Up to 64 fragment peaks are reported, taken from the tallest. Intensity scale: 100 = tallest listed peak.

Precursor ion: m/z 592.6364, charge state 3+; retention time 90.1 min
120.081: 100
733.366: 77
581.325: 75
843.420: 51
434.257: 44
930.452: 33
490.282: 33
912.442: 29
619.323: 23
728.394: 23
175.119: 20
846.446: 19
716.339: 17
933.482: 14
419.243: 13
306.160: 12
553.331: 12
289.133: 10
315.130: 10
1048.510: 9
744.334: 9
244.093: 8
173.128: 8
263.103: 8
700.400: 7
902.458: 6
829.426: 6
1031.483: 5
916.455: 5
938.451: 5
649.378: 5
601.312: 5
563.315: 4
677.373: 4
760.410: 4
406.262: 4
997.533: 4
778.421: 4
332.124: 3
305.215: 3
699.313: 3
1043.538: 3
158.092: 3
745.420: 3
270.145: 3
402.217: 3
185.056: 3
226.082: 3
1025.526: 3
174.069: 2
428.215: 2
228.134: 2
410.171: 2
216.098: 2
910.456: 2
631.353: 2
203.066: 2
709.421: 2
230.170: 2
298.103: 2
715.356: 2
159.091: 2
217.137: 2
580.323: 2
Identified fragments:
175.119  y1
306.160  y2
419.243  y3
490.282  y4
619.323  y5
733.366  y6
846.446  y7
933.482  y8
1048.510  y9
434.257  b1
581.325  b2
728.394  b3
843.420  b4
930.452  b5
1043.538  b6
158.092  y1-NH3
289.133  y2-NH3
402.217  y3-NH3
601.312  y5-H2O
715.356  y6-H2O
716.339  y6-NH3
829.426  y7-NH3
916.455  y8-NH3
1031.483  y9-NH3
563.315  b2-H2O
912.442  b5-H2O
1025.526  b6-H2O
406.262  a1
553.331  a2
700.400  a3
902.458  a5
185.056  int. DS-H2O
203.066  int. DS
216.098  int. NE-CO
226.082  int. NE-H2O
228.134  int. LN
244.093  int. NE
263.103  int. FD
315.130  int. NEA
410.171  int. FFD
428.215  int. LNEA
120.081  imm F
305.215  tag ion
Proposed sequence: [TMTpro]-EFFDSLNEAIMR
Confidence: 99%
Runners-up: none
Modified residues: a TMTpro tag on the N-terminus
Chemical formula: C73[13C]7H123N17[15N]2O24S
Monoisotopic mass: 1774.8885 Da
Bond coverage: 11 of 11
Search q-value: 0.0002
Source protein: Excitatory amino acid transporter 1 (Slc1a3, P24942)
Location: 269-280
Species: Rattus norvegicus
Order not shown by the fragments: none

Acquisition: organism=Rattus norvegicus. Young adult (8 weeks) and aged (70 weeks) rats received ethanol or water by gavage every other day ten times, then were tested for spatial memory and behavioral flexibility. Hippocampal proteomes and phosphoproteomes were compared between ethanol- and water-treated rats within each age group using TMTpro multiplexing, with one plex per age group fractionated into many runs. The sample: material: hippocampus; time: aged (70 weeks old at start); tmt mix: ethanol gavage and water gavage rats; fraction: 4. Proteolysis was carried out with trypsin. What were the spectra measured on? Q Exactive HF.